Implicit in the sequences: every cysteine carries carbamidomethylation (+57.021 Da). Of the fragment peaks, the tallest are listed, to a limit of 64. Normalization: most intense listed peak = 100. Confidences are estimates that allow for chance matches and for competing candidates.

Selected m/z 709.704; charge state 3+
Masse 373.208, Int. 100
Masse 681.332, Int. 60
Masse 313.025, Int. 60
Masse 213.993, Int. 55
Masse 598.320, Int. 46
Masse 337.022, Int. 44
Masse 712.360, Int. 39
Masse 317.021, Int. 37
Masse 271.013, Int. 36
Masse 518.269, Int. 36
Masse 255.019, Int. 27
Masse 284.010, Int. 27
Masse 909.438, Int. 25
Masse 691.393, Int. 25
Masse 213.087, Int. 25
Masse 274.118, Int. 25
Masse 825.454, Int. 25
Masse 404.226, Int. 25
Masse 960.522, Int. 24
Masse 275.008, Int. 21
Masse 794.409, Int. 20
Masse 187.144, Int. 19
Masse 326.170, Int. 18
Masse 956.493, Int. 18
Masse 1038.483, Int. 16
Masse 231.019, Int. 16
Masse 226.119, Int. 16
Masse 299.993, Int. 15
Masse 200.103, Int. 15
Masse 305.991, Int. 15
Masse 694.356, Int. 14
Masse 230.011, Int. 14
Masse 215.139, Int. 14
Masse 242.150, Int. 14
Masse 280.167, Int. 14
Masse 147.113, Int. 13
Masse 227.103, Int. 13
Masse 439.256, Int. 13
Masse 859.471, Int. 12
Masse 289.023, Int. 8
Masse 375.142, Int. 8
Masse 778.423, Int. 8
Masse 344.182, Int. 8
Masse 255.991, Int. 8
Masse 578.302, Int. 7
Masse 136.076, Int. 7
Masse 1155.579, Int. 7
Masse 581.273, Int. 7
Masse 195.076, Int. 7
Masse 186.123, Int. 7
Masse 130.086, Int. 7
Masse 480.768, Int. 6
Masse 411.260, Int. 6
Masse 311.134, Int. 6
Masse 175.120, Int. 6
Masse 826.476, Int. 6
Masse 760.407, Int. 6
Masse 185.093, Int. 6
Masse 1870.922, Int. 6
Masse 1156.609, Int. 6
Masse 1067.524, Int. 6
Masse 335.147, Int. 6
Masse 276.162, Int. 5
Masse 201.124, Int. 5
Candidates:
#1 ETLISWLQAQMLNPQPEK selected as M+1	highly likely
Modifications: none
Molecular formula: C95H152N24O29S
Calculated monoisotopic mass: 2125.0878 Da
Neutral mass: 2126.090 Da (M+1 peak)
Interpreted peaks: 130.086 -> y_1-NH3 | 147.113 -> y_1 | 213.087 -> b_2-H2O | 326.170 -> b_3-H2O | 344.182 -> b_3 | 373.208 -> y_3 | 404.226 -> y_7-H2O^2 | 439.256 -> b_4-H2O | 578.302 -> y_10^2 | 598.320 -> y_5 | 694.356 -> y_6-H2O | 712.360 -> y_6 | 825.454 -> y_7 | 956.493 -> y_8 | 1067.524 -> y_9-NH3 | 1155.579 -> y_10

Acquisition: The sample derives from Homo sapiens. Enzymatic digestion was performed using trypsin. Which fragmentation method? HCD.